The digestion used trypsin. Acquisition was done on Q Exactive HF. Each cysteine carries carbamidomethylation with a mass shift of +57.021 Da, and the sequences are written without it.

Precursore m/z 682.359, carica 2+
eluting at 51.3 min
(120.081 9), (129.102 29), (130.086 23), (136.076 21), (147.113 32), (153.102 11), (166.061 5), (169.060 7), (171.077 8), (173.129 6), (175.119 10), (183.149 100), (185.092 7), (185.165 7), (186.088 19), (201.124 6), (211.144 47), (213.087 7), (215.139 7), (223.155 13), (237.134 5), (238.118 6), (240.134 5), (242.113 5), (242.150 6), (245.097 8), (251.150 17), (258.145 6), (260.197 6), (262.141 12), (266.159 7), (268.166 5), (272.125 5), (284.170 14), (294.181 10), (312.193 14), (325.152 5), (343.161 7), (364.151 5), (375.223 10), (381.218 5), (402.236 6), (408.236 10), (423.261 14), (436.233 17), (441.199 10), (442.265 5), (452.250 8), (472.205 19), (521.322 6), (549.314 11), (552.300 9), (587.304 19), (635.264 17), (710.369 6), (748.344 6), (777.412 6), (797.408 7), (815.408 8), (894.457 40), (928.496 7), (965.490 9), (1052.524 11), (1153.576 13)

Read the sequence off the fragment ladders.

The 2+ precursor ion, m/z 682.359, has neutral mass 1362.703 Da.

From a start of water plus a proton (19.018), the y ions read from the C-terminal end:
y1 147.113: +128.095 = K
y2 260.197: +113.084 = L/I
y3 423.261: +163.064 = Y
y4 552.300: +129.039 = E
y6 710.369: +158.069 = a gap that fits A + S, or G + T (order open)
y7 797.408: +87.039 = S
y8 894.457: +97.049 = P
y9 965.490: +71.033 = A
y10 1052.524: +87.034 = S
y11 1153.576: +101.052 = T
What remains between the final y ion and the whole peptide (MH+)? 210.13 = a gap that fits L/I + P (order open)

b ladder, starting at 1.007 for a proton, read from the N-terminus:
b2 211.144: +210.137 = a gap that fits L/I + P (order open)
b3 312.193: +101.049 = T

Partial sequence: [210.137]TSAPS[158.069]EYLK. Any L could be I.

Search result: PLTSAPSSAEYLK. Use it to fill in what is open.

- PL: calculated 210.137, observed 210.137
- SA: calculated 158.069, observed 158.069
Total: 1362.703 Da calculated, 1362.703 Da from the precursor.

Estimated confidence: 0.99
Peaks accounted for: 129.102: y1-H2O, 130.086: y1-NH3, 136.076: Imm-Y, 147.113: y1, 183.149: a2, 185.092: int PS, 211.144: b2, 215.139: int LT, 260.197: y2, 272.125: int PSS, 294.181: b3-H2O, 312.193: b3, 343.161: int SAPS, 364.151: int AEY, 381.218: b4-H2O, 423.261: y3, 452.250: b5-H2O, 472.205: int PSSAE, 552.300: y4, 635.264: int PSSAEY, 710.369: y6, 797.408: y7, 894.457: y8, 965.490: y9, 1052.524: y10, 1153.576: y11